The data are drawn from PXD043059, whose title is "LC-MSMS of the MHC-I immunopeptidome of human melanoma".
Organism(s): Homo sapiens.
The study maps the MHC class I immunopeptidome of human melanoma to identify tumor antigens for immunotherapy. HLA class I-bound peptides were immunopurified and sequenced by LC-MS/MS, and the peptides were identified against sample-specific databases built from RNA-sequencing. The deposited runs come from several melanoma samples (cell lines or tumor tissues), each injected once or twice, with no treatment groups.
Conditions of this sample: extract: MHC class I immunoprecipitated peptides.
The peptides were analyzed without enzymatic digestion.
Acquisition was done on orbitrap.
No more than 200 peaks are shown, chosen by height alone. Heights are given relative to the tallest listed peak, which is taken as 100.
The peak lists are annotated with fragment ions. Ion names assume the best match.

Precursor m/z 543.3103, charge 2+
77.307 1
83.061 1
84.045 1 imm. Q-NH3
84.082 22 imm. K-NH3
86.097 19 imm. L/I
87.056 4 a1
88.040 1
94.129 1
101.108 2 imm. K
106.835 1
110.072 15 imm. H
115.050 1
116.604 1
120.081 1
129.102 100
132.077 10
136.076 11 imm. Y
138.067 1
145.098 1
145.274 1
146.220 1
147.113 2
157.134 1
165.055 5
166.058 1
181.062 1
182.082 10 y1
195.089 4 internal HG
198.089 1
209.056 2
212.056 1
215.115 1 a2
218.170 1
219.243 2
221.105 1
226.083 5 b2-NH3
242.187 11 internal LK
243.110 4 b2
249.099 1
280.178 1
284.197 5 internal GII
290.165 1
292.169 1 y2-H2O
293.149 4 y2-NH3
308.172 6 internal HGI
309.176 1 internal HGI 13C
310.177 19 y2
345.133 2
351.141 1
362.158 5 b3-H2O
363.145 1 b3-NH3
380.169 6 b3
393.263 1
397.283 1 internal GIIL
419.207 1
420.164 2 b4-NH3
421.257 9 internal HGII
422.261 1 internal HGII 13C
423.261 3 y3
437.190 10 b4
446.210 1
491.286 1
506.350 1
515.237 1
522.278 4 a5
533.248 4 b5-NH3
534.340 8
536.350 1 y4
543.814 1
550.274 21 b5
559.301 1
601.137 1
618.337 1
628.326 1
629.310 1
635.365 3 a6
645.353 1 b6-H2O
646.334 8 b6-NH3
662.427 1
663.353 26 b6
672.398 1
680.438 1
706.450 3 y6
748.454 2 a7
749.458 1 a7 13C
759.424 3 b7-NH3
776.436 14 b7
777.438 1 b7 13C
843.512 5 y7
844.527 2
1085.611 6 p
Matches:
  NQHGIILKY, 0.99
PTMs: none | Elemental formula: C50H80N14O13 | Calculated monoisotopic mass: 1084.6029 Da | Precursor error: +2.9 ppm | Share of listed intensity explained: 64% | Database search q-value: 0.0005 | Protein's organism: Homo sapiens | Residues the ladder does not order: N1-Q2